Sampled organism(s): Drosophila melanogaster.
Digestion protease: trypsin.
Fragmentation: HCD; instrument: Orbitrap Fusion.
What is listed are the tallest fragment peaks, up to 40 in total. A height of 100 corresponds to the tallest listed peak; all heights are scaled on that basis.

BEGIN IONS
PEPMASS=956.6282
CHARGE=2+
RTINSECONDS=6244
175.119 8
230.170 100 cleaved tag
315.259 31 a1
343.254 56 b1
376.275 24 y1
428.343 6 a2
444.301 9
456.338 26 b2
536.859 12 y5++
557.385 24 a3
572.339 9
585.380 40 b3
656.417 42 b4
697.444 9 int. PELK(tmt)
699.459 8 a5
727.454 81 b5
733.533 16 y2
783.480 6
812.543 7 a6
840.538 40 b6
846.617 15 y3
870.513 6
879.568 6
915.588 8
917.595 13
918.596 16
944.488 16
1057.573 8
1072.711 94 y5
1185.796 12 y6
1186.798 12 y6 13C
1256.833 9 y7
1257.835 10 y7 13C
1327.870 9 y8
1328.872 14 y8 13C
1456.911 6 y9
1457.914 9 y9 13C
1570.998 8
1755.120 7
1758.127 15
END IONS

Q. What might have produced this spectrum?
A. (tmt)-LLEAAIPELK(tmt)K(tmt)
How sure: almost certain, 99%

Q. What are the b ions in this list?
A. b1, b2, b3, b4, b5 and b6.

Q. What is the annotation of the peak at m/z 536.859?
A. The signal at m/z 536.859 corresponds to y5++, namely the last 5 residues (PELKK), charge 2+.

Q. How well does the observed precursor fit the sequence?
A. The error is +2.2 ppm relative to the theoretical m/z of 956.6261.